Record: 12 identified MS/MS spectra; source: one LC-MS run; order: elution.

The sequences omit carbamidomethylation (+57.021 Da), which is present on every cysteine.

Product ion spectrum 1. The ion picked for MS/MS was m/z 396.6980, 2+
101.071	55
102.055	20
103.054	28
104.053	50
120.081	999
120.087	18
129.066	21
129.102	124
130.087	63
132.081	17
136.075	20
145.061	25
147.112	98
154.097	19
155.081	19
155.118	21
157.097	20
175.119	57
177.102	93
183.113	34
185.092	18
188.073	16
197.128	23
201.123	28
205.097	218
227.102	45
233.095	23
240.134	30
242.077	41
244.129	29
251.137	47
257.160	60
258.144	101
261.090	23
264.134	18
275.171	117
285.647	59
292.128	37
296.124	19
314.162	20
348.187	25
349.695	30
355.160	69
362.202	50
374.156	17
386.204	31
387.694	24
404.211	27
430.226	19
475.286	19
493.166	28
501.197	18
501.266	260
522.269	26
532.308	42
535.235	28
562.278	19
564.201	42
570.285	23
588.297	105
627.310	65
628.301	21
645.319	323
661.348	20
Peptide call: FGSPEQK, firm
Identified fragments: y1 = 147.112, y2 = 275.171, y3 = 404.211, y4 = 501.266, y4(2+) = 251.137, y5 = 588.297, y6 = 645.319, b2 = 205.097, b3 = 292.128, y1-H2O = 129.102, y1-NH3 = 130.087, y2-H2O = 257.160, y2-NH3 = 258.144, y3-H2O = 386.204, y5-H2O = 570.285, y5-H2O(2+) = 285.647, y6-H2O = 627.310, y6-H2O(2+) = 314.162, a2 = 177.102, a3 = 264.134, p-H2O(2+) = 387.694, internal GS = 145.061, internal SP-CO = 157.097, internal SP = 185.092, internal PE = 227.102, internal PEQ = 355.160, imm. Q = 101.071, imm. E = 102.055, imm. F = 120.081

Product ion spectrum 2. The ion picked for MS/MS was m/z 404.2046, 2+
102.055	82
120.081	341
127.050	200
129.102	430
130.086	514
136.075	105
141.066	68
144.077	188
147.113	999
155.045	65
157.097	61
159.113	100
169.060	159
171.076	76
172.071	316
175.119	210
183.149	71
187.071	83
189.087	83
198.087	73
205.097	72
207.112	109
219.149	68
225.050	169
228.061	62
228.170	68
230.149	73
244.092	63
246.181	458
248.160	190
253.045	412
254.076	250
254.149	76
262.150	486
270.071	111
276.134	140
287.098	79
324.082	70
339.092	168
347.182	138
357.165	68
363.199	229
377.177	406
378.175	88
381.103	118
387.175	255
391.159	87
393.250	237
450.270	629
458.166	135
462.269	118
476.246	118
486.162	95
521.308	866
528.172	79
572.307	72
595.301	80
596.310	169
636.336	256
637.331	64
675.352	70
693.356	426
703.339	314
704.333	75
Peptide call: NGDAGFVK, firm
Identified fragments: y1 = 147.113, y2 = 246.181, y3 = 393.250, y4 = 450.270, y5 = 521.308, y6 = 636.336, y7 = 693.356, y7(2+) = 347.182, b2 = 172.071, b3 = 287.098, y1-H2O = 129.102, y1-NH3 = 130.086, y2-H2O = 228.170, b2-NH3 = 155.045, b3-NH3 = 270.071, a2 = 144.077, internal DA = 187.071, internal GF = 205.097, internal GDA = 244.092, internal AGF = 276.134, internal DAGF = 391.159, imm. F = 120.081

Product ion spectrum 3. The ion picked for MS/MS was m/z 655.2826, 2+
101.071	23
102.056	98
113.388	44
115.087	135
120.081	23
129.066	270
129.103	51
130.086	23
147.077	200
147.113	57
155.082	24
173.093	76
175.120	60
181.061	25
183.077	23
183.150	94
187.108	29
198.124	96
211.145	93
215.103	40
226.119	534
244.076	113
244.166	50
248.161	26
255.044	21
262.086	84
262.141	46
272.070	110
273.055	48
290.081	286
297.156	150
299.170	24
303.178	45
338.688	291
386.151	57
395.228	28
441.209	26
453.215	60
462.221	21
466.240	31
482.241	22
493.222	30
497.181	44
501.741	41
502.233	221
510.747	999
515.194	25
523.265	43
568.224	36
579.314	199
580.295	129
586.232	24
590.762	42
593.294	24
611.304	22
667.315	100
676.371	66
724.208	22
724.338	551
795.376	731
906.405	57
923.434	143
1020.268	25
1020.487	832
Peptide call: ECPQAGSGGYGAR, firm
Identified fragments: y1 = 175.120, y3 = 303.178, y4 = 466.240, y5 = 523.265, y7 = 667.315, y8 = 724.338, y9 = 795.376, y10 = 923.434, y10(2+) = 462.221, y11 = 1020.487, y11(2+) = 510.747, y12(2+) = 590.762, b2 = 290.081, b4 = 515.194, b5 = 586.232, y10-NH3 = 906.405, y10-H2O(2+) = 453.215, y11-H2O(2+) = 501.741, y11-NH3(2+) = 502.233, b2-H2O = 272.070, b4-H2O = 497.181, b5-H2O = 568.224, a1 = 102.056, a2 = 262.086, internal AG = 129.066, internal PQ-CO = 198.124, internal PQ = 226.119, internal PQA = 297.156, internal CPQ = 386.151, internal PQAGS = 441.209, imm. Q = 101.071

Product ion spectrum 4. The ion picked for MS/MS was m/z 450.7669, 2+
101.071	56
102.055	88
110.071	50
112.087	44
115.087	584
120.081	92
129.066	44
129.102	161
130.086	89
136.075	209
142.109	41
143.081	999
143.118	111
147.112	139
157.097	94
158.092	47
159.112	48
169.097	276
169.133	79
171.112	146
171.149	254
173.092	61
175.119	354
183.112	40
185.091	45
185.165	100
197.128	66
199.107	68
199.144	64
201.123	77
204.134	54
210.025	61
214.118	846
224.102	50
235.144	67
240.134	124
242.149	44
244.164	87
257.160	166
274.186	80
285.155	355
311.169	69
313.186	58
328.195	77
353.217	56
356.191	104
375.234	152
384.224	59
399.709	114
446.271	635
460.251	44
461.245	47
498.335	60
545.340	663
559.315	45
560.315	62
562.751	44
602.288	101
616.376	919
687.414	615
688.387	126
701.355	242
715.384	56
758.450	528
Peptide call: AAAAAVATVR, firm
Identified fragments: y1 = 175.119, y2 = 274.186, y3 = 375.234, y4 = 446.271, y5 = 545.340, y6 = 616.376, y7 = 687.414, y8 = 758.450, b2 = 143.081, b3 = 214.118, b4 = 285.155, b5 = 356.191, y1-NH3 = 158.092, y2-NH3 = 257.160, a2 = 115.087, a5 = 328.195, internal AV-CO = 143.118, internal AV = 171.112, internal AT = 173.092, internal TV-H2O = 183.112, internal TV = 201.123, internal AAV = 242.149, internal AAAV = 313.186, imm. R-NH3 = 112.087

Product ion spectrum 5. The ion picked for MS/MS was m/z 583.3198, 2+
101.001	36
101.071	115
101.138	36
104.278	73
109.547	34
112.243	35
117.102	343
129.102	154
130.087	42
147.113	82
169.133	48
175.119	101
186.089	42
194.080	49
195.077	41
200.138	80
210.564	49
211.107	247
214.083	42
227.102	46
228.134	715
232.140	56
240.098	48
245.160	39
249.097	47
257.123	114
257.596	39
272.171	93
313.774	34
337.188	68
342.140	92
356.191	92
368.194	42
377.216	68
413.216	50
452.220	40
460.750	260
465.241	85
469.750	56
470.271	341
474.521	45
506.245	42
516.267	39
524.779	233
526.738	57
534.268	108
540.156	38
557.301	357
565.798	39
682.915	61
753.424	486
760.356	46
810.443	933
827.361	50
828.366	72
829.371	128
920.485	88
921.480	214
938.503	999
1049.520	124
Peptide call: VQQGPVSPTPR, firm
Identified fragments: y1 = 175.119, y2 = 272.171, y4 = 470.271, y5 = 557.301, y7 = 753.424, y7(2+) = 377.216, y8 = 810.443, y9 = 938.503, y9(2+) = 469.750, b2 = 228.134, b3 = 356.191, b4 = 413.216, y9-H2O = 920.485, y9-NH3 = 921.480, y9-H2O(2+) = 460.750, y10-H2O(2+) = 524.779, b2-NH3 = 211.107, a2 = 200.138, internal QG = 186.089, internal QQ = 257.123, imm. Q = 101.071

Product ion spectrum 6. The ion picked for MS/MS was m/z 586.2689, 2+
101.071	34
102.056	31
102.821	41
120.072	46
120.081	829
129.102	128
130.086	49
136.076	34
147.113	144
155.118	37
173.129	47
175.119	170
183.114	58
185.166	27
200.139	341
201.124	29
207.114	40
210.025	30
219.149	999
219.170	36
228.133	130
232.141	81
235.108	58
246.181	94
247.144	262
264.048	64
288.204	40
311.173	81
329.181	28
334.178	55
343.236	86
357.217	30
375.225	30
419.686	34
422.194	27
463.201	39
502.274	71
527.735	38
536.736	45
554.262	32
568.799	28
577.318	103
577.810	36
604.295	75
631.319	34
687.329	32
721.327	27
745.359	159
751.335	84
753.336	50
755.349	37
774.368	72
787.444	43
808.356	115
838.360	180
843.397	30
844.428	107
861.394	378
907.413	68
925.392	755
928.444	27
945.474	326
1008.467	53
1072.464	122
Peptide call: VFSSM[Oxidation]NDEVK, firm
Identified fragments: y1 = 147.113, y2 = 246.181, y3 = 375.225, y5 = 604.295, y6 = 751.335, y7 = 838.360, y7(2+) = 419.686, y8 = 925.392, y8(2+) = 463.201, y9 = 1072.464, y9(2+) = 536.736, b2 = 247.144, b3 = 334.178, y1-H2O = 129.102, y1-NH3 = 130.086, y3-H2O = 357.217, y6-CH4SO = 687.329, y7-CH4SO = 774.368, y8-CH4SO = 861.394, y9-CH4SO = 1008.467, y9-H2O(2+) = 527.735, a2 = 219.149, internal FS-CO = 207.114, internal FS = 235.108, imm. E = 102.056, imm. F = 120.081

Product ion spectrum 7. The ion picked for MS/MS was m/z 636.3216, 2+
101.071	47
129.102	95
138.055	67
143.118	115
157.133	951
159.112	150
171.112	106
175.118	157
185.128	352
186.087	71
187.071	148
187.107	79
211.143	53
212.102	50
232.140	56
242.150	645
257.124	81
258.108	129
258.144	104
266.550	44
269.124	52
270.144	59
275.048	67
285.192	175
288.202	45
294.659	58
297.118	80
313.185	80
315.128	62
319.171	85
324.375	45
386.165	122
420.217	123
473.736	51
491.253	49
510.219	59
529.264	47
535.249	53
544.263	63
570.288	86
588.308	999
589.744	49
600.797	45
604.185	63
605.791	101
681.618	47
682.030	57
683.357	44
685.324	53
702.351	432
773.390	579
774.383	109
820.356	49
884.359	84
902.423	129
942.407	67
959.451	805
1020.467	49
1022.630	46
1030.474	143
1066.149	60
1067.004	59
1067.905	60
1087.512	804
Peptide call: AIGAGEANPATSGR, firm
Identified fragments: y1 = 175.118, y2 = 232.140, y3 = 319.171, y4 = 420.217, y5 = 491.253, y6 = 588.308, y7 = 702.351, y8 = 773.390, y9 = 902.423, y10 = 959.451, y11 = 1030.474, y12 = 1087.512, y12(2+) = 544.263, y13(2+) = 600.797, b2 = 185.128, b3 = 242.150, b4 = 313.185, b7 = 570.288, y7-NH3 = 685.324, y12-H2O(2+) = 535.249, a2 = 157.133, a4 = 285.192, internal IG-CO = 143.118, internal IG = 171.112, internal AN = 186.087, internal GE = 187.071, internal NP = 212.102, internal AGE = 258.108, internal PAT = 270.144, internal EAN-H2O = 297.118, internal EAN = 315.128

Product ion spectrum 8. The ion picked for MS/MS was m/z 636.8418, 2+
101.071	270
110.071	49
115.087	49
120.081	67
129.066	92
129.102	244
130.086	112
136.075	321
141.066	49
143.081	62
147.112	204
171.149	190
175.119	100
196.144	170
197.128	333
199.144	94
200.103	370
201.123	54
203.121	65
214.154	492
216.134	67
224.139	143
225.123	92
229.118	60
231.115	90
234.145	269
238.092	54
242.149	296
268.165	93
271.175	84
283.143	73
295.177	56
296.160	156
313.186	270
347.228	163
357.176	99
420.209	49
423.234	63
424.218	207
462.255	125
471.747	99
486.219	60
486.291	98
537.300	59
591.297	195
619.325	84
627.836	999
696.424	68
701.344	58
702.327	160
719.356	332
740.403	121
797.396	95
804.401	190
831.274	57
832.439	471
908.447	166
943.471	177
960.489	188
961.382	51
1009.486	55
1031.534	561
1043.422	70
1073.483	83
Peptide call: QLAQLQEDLSK, firm
Identified fragments: y1 = 147.112, y2 = 234.145, y3 = 347.228, y4 = 462.255, y5 = 591.297, y6 = 719.356, y7 = 832.439, y8 = 960.489, y9 = 1031.534, b2 = 242.149, b3 = 313.186, y1-H2O = 129.102, y1-NH3 = 130.086, y2-H2O = 216.134, y6-H2O = 701.344, y6-NH3 = 702.327, y8-NH3 = 943.471, y8-H2O(2+) = 471.747, b2-H2O = 224.139, b2-NH3 = 225.123, b3-H2O = 295.177, b3-NH3 = 296.160, b4-H2O = 423.234, b4-NH3 = 424.218, b5-NH3 = 537.300, b8-H2O = 908.447, a1 = 101.071, a2 = 214.154, p-H2O(2+) = 627.836, internal AQ = 200.103, internal LS = 201.123, internal DL = 229.118, internal LQED = 486.219

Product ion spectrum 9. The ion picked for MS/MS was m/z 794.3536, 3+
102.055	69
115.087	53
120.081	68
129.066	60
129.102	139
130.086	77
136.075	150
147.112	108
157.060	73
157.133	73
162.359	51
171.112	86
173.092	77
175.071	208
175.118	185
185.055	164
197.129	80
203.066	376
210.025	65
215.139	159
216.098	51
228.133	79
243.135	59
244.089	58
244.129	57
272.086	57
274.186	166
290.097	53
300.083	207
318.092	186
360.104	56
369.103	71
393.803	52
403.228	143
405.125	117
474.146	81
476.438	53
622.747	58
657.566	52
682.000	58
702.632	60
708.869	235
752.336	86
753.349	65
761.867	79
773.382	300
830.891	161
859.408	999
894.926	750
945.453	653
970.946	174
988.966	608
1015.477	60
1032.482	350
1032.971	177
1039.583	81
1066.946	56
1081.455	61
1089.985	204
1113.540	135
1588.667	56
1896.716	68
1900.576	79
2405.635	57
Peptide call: DSDSSTAGDEFRPAGLQEDEVR, firm
Identified fragments: y1 = 175.118, y2 = 274.186, y3 = 403.228, y8 = 945.453, y10 = 1113.540, y12(2+) = 708.869, y13(2+) = 773.382, y14(2+) = 830.891, y15(2+) = 859.408, y16(2+) = 894.926, y18(2+) = 988.966, y19(2+) = 1032.482, y20(2+) = 1089.985, b2 = 203.066, b3 = 318.092, b4 = 405.125, b2-H2O = 185.055, b3-H2O = 300.083, b5-H2O = 474.146, b16-H2O = 1588.667, a2 = 175.071, a3 = 290.097, internal AG = 129.066, internal GL = 171.112, internal TA = 173.092, imm. E = 102.055, imm. F = 120.081

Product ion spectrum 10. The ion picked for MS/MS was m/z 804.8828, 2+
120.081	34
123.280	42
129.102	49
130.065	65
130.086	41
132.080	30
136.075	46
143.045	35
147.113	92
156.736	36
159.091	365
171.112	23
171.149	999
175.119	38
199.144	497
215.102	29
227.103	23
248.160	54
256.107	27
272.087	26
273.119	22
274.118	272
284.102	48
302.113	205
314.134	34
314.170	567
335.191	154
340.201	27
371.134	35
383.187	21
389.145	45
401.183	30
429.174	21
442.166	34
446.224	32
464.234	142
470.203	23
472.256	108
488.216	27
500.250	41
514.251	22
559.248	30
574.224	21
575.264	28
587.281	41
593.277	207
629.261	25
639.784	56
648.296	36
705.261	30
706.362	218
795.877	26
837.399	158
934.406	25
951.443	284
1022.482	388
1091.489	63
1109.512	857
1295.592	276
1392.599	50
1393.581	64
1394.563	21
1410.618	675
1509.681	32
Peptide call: VVDWSANMLEESTK, firm
Identified fragments: y1 = 147.113, y2 = 248.160, y3 = 335.191, y4 = 464.234, y5 = 593.277, y6 = 706.362, y7 = 837.399, y8 = 951.443, y9 = 1022.482, y10 = 1109.512, y11 = 1295.592, y11(2+) = 648.296, y12 = 1410.618, y13 = 1509.681, b2 = 199.144, b3 = 314.170, b4 = 500.250, b5 = 587.281, y1-H2O = 129.102, y1-NH3 = 130.086, y4-H2O = 446.224, y5-H2O = 575.264, y11-NH3(2+) = 639.784, y12-H2O = 1392.599, y12-NH3 = 1393.581, a2 = 171.149, a4 = 472.256, p-H2O(2+) = 795.877, internal VD = 215.102, internal WS-H2O = 256.107, internal SAN = 273.119, internal WS = 274.118, internal DW = 302.113, internal DWS-H2O = 371.134, internal DWS = 389.145, internal VDW = 401.183, internal VDWS = 488.216, imm. W = 159.091

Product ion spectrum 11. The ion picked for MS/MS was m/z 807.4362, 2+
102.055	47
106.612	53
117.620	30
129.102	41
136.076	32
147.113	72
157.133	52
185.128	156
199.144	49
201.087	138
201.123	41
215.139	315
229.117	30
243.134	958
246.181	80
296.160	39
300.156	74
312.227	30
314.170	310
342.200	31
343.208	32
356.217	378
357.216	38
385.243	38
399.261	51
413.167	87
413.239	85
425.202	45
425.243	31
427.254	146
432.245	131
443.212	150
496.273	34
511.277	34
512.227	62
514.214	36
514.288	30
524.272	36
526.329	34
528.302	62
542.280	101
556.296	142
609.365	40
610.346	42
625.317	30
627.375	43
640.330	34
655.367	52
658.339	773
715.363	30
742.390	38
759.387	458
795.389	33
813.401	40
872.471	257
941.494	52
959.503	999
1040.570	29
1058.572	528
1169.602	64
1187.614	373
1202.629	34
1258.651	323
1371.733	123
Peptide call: LELAEVSLTPEGEVK, firm
Identified fragments: y1 = 147.113, y2 = 246.181, y4 = 432.245, y6 = 658.339, y7 = 759.387, y8 = 872.471, y9 = 959.503, y10 = 1058.572, y11 = 1187.614, y12 = 1258.651, y13 = 1371.733, b2 = 243.134, b3 = 356.217, b4 = 427.254, b5 = 556.296, b6 = 655.367, b7 = 742.390, y1-H2O = 129.102, y3-H2O = 357.216, y6-H2O = 640.330, y9-H2O = 941.494, y10-H2O = 1040.570, y11-H2O = 1169.602, a2 = 215.139, a4 = 399.261, a5 = 528.302, a6 = 627.375, internal LA-CO = 157.133, internal LA = 185.128, internal AE = 201.087, internal SL = 201.123, internal EV = 229.117, internal ELA-H2O = 296.160, internal AEV = 300.156, internal ELA = 314.170, internal PEGE = 413.167, internal LAEV = 413.239, internal ELAE = 443.212, imm. E = 102.055

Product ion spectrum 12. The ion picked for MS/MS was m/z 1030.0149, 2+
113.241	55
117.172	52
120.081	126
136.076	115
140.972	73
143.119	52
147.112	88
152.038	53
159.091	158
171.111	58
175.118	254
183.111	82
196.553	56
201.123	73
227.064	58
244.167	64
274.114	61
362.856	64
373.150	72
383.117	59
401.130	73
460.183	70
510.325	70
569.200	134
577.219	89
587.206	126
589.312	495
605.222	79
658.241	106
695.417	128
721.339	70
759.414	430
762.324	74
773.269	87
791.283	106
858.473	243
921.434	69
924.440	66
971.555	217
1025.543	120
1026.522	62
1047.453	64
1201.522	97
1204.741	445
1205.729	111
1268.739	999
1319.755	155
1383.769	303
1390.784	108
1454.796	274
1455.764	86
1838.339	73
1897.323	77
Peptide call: EDSSWADPSLLVGLPM[Oxidation]AVR, good
Identified fragments: y1 = 175.118, y5 = 589.312, y7 = 759.414, y8 = 858.473, y9 = 971.555, y12 = 1268.739, y13 = 1383.769, y14 = 1454.796, b5 = 605.222, b7 = 791.283, b11 = 1201.522, y7-CH4SO = 695.417, y12-CH4SO = 1204.741, y13-CH4SO = 1319.755, b2-H2O = 227.064, b4-H2O = 401.130, b5-H2O = 587.206, b6-H2O = 658.241, b7-H2O = 773.269, a5 = 577.219, internal GL-CO = 143.119, internal GL = 171.111, internal SL-H2O = 183.111, internal SL = 201.123, internal WAD = 373.150, internal SWAD = 460.183, internal PSLLV = 510.325, imm. W = 159.091

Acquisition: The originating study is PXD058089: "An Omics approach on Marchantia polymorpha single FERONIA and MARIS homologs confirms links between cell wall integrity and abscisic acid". Taxon: Marchantia polymorpha. Experimental condition: run type: fraction series; material: thallus with rhizoids; pooled conditions: Tak-1, Tak-2, Mpfer-1, Mpmri-1; extract: strong cation exchange fractionation; fraction: SCX fraction 5. Cleaved with trypsin. Fragmentation: HCD; instrument: Q Exactive Plus.